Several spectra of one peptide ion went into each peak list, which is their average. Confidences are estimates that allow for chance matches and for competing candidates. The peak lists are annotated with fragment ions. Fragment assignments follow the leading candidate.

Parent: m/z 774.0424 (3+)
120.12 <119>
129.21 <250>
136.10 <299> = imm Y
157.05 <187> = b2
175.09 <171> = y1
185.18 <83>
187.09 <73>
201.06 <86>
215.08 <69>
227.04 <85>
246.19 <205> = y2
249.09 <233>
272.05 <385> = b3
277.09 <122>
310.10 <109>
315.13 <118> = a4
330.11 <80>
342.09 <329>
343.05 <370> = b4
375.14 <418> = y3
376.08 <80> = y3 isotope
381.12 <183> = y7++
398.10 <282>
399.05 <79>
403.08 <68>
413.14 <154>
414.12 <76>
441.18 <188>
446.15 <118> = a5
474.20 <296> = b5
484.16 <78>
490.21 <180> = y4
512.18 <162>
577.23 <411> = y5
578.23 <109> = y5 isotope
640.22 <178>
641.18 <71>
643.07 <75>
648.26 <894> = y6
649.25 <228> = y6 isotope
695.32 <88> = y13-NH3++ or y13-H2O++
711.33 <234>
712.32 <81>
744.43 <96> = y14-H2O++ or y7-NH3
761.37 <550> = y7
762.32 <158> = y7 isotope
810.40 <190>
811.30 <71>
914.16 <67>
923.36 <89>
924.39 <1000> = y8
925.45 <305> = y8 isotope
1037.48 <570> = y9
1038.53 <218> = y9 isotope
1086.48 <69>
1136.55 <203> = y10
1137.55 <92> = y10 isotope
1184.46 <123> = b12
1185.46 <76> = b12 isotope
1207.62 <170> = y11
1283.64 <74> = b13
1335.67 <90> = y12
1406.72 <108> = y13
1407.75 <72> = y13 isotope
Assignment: GVDAMPEDVAQAVLYLASDEAR
Posterior probability: 0.99
Alternative assignments: none found
Mods: none; Calculated mass: 2319.1053 Da; Residues whose order the peaks leave open: G1-V2, P6-V9

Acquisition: Biological source: Zea mays. MS/MS fragmentation: HCD. Fragments were measured at unit resolution, so match them within 0.5 m/z.